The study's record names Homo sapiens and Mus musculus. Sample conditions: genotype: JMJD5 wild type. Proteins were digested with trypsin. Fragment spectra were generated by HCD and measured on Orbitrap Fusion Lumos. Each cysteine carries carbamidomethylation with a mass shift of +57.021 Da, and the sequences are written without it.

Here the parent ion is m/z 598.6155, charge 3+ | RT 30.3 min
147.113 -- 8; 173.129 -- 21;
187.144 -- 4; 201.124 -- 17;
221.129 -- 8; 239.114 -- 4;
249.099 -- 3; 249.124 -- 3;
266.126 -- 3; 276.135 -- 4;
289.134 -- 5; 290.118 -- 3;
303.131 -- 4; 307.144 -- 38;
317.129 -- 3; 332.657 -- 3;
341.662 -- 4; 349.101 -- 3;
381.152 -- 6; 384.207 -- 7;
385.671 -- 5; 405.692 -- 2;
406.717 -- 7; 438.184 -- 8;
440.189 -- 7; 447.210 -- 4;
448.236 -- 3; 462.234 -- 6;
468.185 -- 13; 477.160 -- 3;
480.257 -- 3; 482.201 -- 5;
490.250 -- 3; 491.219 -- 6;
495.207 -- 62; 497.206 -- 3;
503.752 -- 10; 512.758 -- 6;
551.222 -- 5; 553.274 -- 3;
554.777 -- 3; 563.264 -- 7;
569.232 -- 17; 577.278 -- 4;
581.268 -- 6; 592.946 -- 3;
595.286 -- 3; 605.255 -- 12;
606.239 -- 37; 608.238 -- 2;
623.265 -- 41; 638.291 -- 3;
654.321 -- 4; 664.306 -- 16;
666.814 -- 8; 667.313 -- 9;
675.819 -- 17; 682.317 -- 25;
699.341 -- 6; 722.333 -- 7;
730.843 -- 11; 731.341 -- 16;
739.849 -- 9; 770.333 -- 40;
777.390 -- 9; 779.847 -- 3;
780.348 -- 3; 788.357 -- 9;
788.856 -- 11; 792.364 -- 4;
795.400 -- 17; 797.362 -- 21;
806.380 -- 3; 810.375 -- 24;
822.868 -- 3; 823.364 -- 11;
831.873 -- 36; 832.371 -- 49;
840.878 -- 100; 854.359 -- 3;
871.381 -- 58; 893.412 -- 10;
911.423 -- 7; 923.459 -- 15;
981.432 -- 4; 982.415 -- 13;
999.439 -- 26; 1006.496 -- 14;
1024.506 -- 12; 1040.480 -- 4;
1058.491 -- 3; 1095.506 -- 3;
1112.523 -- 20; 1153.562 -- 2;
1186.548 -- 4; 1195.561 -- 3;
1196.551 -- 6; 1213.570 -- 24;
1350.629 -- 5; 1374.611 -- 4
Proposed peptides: {"ISDQHTLQTFQGMCK": 0.99}
Modifications: only the fixed ones; Chemical formula: C75H120N22O25S2; Mass error: +0.6 ppm; Bond coverage: 14 of 14; Precursor neutral mass: 1792.825 Da; Order not shown by the fragments: none
Fragment ions:
m/z 147.11: y1+
m/z 173.13: a2+
m/z 201.12: b2+
m/z 221.13: TF-CO internal
m/z 239.11: HT internal
m/z 249.12: TF internal
m/z 266.13: QH internal
m/z 276.14: FQ internal
m/z 289.13: y2-H2O+
m/z 290.12: y2-NH3+
m/z 307.14: y2+
m/z 317.13: QGM internal
m/z 332.66: b6-H2O++
m/z 341.66: b6++
m/z 349.10: GMC internal
m/z 381.15: DQH internal
m/z 385.67: y6++
m/z 438.18: y3+
m/z 462.23: b8++
m/z 468.19: SDQH internal
m/z 477.16: QGMC internal
m/z 480.26: QHTL internal
m/z 482.20: DQHT internal
m/z 491.22: y8-H2O++
m/z 495.21: y4+
m/z 503.75: b9-H2O++
m/z 512.76: b9++
m/z 553.27: a5+
m/z 581.27: b5+
m/z 592.95: prec-NH3+++
m/z 606.24: y5-NH3+
m/z 623.27: y5+
m/z 654.32: a6+
m/z 664.31: b6-H2O+
m/z 666.81: y11-H2O++
m/z 667.31: y11-H2O++ isotope
m/z 675.82: y11++
m/z 682.32: b6+
m/z 730.84: y12-H2O++
m/z 731.34: y12-NH3++
m/z 739.85: y12++
m/z 770.33: y6+
m/z 777.39: b7-H2O+
m/z 788.36: y13-H2O++
m/z 788.86: y13-NH3++
m/z 795.40: b7+
m/z 797.36: y13++
m/z 831.87: y14-H2O++
m/z 832.37: y14-NH3++
m/z 840.88: y14++
m/z 854.36: y7-NH3+
m/z 871.38: y7+
m/z 923.46: b8+
m/z 981.43: y8-H2O+
m/z 982.42: y8-NH3+
m/z 999.44: y8+
m/z 1006.50: b9-H2O+
m/z 1024.51: b9+
m/z 1095.51: y9-NH3+
m/z 1112.52: y9+
m/z 1153.56: b10-H2O+
m/z 1195.56: y10-H2O+
m/z 1196.55: y10-NH3+
m/z 1213.57: y10+
m/z 1350.63: y11+